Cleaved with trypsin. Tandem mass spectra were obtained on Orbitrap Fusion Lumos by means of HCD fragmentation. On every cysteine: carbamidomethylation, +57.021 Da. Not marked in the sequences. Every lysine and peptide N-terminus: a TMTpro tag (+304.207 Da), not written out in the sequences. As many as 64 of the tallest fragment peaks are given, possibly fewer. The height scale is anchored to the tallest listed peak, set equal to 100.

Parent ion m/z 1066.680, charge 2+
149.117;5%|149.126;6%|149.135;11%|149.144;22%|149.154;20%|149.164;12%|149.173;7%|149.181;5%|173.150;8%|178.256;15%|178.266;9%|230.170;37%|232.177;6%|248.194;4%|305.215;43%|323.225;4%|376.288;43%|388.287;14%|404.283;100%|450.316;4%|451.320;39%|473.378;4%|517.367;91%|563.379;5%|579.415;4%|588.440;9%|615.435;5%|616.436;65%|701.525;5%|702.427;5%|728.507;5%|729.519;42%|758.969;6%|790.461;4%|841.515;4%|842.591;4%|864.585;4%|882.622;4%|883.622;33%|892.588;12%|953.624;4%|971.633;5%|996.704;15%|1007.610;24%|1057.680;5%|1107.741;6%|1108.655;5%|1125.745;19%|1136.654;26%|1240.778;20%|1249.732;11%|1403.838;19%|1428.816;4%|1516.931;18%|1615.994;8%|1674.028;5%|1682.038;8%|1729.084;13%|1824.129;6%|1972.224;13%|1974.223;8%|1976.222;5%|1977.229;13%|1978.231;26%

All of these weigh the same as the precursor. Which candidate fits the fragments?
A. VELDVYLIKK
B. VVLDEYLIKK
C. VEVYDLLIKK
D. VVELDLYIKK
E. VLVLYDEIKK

Choice E (VLVLYDEIKK). The b and y ions that match come to 9 for A, 12 for B, 9 for C, 9 for D and 21 for E.

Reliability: near certain
Matched peaks:
tag ion: 305.215
a1: 376.288
b1: 404.283
y1: 451.320
b2: 517.367
a3: 588.440
b3: 616.436
a4: 701.525
y6^2: 702.427
b4: 729.519
y7^2: 758.969
internal-DEIK: 790.461
b9^2: 841.515
a5: 864.585
y2: 883.622
b5: 892.588
y3: 996.704
b6: 1007.610
p-H2O^2: 1057.680
y4-H2O: 1107.741
a7: 1108.655
y4: 1125.745
b7: 1136.654
y5: 1240.778
b8: 1249.732
y6: 1403.838
y7: 1516.931
y8: 1615.994
b9: 1682.038
y9: 1729.084